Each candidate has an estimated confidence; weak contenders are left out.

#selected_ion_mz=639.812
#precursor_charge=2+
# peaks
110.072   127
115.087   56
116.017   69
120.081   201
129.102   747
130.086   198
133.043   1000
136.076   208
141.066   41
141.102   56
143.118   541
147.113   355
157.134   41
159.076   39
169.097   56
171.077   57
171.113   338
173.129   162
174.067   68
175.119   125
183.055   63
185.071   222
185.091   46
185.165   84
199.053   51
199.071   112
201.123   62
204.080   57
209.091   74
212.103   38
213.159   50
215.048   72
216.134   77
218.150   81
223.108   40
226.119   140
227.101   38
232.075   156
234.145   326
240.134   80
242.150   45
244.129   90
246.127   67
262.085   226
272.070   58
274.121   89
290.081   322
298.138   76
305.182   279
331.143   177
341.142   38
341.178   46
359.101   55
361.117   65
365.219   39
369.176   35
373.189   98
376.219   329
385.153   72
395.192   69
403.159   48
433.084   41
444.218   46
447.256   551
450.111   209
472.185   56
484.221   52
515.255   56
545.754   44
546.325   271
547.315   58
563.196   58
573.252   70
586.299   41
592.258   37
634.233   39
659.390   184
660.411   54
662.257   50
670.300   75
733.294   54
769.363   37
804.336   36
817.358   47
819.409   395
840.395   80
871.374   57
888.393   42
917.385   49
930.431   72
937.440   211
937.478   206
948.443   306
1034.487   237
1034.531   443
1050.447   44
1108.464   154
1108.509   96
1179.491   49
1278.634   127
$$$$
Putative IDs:
* VAC(cam)EC(cam)LVAAASK	confident
Modified residues: carbamidomethylation on C3 and carbamidomethylation on C5; Calculated mass: 1277.6108 Da; Backbone bonds with an ion: 8 of 11; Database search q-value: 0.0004; Order taken from the database: V1-A2, E4-L6
Interpreted peaks: 129.10 = y1-H2O; 130.09 = y1-NH3; 133.04 = C(cam) immonium; 143.12 = a2; 147.11 = y1; 171.11 = b2; 216.13 = y2-H2O; 234.15 = y2; 242.15 = VAA internal; 305.18 = y3; 331.14 = b3; 361.12 = AC(cam)E internal; 373.19 = C(cam)LV internal; 376.22 = y4; 447.26 = y5; 450.11 = C(cam)EC(cam) internal; 545.75 = y10-H2O++; 546.33 = y6; 563.20 = C(cam)EC(cam)L internal; 733.29 = b6; 1108.51 = y10

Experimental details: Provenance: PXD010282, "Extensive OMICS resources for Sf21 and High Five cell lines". Organisms in this study: Spodoptera frugiperda and Trichoplusia ni. Sample conditions: strain: Sf21; material: cells; extract: tryptic peptides, high pH reversed-phase prefractionated; method: MaxQuant Andromeda peak list, HCD FTMS. The proteins underwent trypsin digestion. Where isotope peaks gave a fragment's charge, it was converted to its singly charged m/z.